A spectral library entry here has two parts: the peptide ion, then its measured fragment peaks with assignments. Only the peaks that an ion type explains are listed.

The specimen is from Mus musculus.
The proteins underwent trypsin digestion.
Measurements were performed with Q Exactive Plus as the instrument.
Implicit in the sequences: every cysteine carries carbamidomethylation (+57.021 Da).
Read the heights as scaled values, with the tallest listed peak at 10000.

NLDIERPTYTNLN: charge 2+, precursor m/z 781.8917
133.060 / 2137 "y1"
136.075 / 2255 "Imm-Y"
200.139 / 10000 "a2"
216.097 / 679 "int. TN"
228.133 / 6943 "b2"
229.118 / 907 "y2-17"
246.144 / 760 "y2"
343.159 / 3247 "b3"
741.393 / 2230 "b6"
1090.510 / 2517 "y9-17"
1102.547 / 909 "b9"
1107.531 / 869 "y9"
1203.604 / 2854 "b10"
1317.630 / 5010 "b11"
1335.649 / 2166 "y11"
Match probability: 0.99